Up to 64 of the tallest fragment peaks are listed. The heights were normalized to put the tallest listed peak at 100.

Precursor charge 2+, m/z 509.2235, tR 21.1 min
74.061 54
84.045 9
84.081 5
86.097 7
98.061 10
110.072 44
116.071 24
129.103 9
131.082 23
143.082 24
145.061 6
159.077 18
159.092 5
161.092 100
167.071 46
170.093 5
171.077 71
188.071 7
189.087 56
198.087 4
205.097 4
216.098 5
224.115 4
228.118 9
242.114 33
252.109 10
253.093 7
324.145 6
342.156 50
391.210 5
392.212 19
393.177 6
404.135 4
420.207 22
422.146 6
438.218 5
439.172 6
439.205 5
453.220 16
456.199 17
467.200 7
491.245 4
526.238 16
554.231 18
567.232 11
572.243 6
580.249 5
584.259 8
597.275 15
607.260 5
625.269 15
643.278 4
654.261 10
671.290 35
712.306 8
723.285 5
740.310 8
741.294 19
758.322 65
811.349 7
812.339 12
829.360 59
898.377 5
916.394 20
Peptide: TSASSQNHW
How sure: firm
Chemical formula: C42H60N14O16 | Mass error: +1.3 ppm | Intensity explained: 69% | Protein: Mucin-4 (MUC4, Q99102) | Residues: 191-199 | Species: Homo sapiens
Peaks accounted for:
74.061 54 a1
84.045 9 immonium Q-NH3
84.081 5 ?
86.097 7 ?
98.061 10 ?
110.072 44 immonium H
116.071 24 ?
129.103 9 ?
131.082 23 internal-SA-CO
143.082 24 ?
145.061 6 ?
159.077 18 internal-SA
159.092 5 immonium W
161.092 100 a2
167.071 46 ?
170.093 5 ?
171.077 71 b2-H2O
188.071 7 ?
189.087 56 b2
198.087 4 internal-SQ-H2O
205.097 4 y1
216.098 5 internal-SQ
224.115 4 internal-NH-CO
228.118 9 ?
242.114 33 b3-H2O
252.109 10 internal-NH
253.093 7 ?
324.145 6 y2-H2O
342.156 50 y2
391.210 5 ?
392.212 19 ?
393.177 6 ?
404.135 4 ?
420.207 22 ?
422.146 6 ?
438.218 5 ?
439.172 6 y3-NH3
439.205 5 ?
453.220 16 ?
456.199 17 y3
467.200 7 internal-SQNH
491.245 4 ?
526.238 16 ?
554.231 18 ?
567.232 11 y4-NH3
572.243 6 ?
580.249 5 ?
584.259 8 y4
597.275 15 ?
607.260 5 ?
625.269 15 ?
643.278 4 ?
654.261 10 y5-NH3
671.290 35 y5
712.306 8 ?
723.285 5 ?
740.310 8 y6-H2O
741.294 19 y6-NH3
758.322 65 y6
811.349 7 y7-H2O
812.339 12 y7-NH3
829.360 59 y7
898.377 5 y8-H2O
916.394 20 y8

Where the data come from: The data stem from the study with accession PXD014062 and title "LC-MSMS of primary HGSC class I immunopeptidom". Taxonomy: Homo sapiens. Recorded for this sample: material: ovarian tumor tissue; clinical group: high-grade serous ovarian carcinoma; extract: MHC class I immunoprecipitated peptides (W6/32). The workflow contained no protease digestion step. Recorded on Q Exactive HF.